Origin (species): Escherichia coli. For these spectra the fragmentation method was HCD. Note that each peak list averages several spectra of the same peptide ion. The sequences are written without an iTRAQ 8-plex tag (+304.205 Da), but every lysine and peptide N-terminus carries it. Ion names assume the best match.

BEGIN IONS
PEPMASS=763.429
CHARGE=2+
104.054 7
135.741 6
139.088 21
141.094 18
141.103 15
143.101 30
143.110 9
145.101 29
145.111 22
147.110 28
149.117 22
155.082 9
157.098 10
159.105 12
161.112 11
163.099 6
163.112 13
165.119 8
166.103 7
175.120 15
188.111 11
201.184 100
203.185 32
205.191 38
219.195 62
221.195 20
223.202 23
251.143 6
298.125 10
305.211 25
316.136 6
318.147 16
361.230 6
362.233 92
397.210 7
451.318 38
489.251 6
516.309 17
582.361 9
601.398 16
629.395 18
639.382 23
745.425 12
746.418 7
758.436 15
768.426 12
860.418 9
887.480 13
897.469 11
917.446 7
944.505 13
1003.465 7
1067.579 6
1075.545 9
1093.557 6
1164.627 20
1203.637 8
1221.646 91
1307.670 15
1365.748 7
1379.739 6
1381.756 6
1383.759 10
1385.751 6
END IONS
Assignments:
M immonium: 104.054
intact tag: 305.211
b1: 362.233
internal-PGLE: 397.210
y1: 451.318
b3: 516.309
y2: 582.361
a4: 601.398
b4: 629.395
y3: 639.382
b5: 758.436
y4: 768.426
b6: 887.480
y5: 897.469
b7: 944.505
y7: 1067.579
b8: 1075.545
y8: 1164.627
ID: GPGLEEGMK (0.99)
Modifications: only the fixed ones
Formula: C52[13C]14H112N16[15N]2O20S